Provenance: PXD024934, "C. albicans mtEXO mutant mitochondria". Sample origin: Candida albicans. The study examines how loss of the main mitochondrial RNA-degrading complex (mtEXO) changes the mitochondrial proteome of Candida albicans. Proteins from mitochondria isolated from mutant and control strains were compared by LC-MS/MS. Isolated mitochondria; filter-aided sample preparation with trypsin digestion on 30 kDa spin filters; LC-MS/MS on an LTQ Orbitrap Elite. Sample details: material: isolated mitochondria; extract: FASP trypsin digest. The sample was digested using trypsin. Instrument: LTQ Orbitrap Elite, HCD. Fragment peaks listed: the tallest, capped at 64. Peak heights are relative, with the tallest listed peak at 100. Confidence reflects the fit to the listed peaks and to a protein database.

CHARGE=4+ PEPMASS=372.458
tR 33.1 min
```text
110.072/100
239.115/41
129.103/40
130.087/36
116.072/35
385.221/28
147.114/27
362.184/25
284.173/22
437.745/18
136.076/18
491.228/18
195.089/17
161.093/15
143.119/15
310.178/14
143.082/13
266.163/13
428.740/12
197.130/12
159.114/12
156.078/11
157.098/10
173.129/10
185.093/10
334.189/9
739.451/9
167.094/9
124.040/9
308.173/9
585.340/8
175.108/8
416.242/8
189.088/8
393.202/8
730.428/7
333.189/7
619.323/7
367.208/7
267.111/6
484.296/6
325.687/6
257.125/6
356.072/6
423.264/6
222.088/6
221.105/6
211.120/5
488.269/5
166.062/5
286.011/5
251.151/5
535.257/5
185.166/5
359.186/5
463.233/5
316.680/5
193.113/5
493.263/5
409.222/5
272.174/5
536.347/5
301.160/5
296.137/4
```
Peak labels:
* 110.072 = H immonium
* 129.103 = y1-H2O
* 130.087 = y1-NH3
* 147.114 = y1
* 157.098 = int(PS-CO)
* 185.093 = int(PS)
* 193.113 = y3²⁺
* 197.130 = a2
* 211.120 = int(TH-CO)
* 221.105 = int(TH-H2O)
* 239.115 = int(TH)
* 251.151 = int(LH)
* 266.163 = y2-H2O
* 267.111 = int(HE)
* 284.173 = y2
* 301.160 = b5-H2O²⁺
* 334.189 = a3
* 362.184 = b3
* 367.208 = y3-H2O
* 385.221 = y3
* 393.202 = b7-H2O²⁺
* 463.233 = a4
* 484.296 = y4
* 491.228 = b4
* 493.263 = b9-H2O²⁺
* 585.340 = y5
* 619.323 = b5
Best match: [-17.0265]-QLHEKPSVTVTHK
Match confidence: 99%
Not ruled out: none close
Modifications: cyclisation to pyroglutamate on the N-terminus
Formula: C66H107N19O20
Monoisotopic mass: 1485.7940 Da
Backbone bonds with an ion: 8 of 12
Taxon: Candida albicans
Residues the ladder does not order: Q1-H3, P6-V8